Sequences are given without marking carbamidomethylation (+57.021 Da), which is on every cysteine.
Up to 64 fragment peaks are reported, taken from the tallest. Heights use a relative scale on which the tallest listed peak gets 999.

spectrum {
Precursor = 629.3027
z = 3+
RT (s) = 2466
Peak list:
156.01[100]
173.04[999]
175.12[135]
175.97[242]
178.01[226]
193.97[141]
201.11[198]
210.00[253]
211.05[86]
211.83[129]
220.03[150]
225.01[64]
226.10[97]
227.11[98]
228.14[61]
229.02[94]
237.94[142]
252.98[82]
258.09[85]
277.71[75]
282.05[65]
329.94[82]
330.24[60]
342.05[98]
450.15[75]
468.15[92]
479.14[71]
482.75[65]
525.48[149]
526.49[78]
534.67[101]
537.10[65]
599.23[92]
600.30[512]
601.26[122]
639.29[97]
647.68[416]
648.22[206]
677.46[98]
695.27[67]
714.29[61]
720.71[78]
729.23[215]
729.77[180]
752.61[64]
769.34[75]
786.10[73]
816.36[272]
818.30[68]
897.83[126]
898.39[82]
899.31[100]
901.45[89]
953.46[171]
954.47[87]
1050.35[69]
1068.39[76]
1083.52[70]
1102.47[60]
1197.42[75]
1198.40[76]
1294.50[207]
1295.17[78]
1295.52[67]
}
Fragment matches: a2 (173.04); y1 (175.12); b2 (201.11); b3 (330.24); y9(2+) (534.67); y10(2+) (599.23); y5 (600.30); y5 iso1 (601.26); y11-NH3(2+) or y11-H2O(2+) (639.29); y11(2+) (647.68); y12(2+) (729.77); y7 (816.36); b7 (818.30); y8 (953.46); y8 iso1 (954.47); y9 (1068.39); y10 (1197.42); y11 (1294.50)
Proposed peptide: SIEVYPEDHSEPQSLR - 99%
PTMs: none
Calculated mass: 1884.8854 Da
Precursor error: +0.5 ppm
Backbone bonds with an ion: 10 of 15
Observed mass: 1884.886 Da
Specificity: one end was not made by the enzyme
Stretches of unproven order: S1-I2, S10-E11, P12-L15

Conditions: The sample was digested using trypsin. The experiment used HCD for fragmentation. Fragment masses are of low resolution, good to about 0.5 m/z.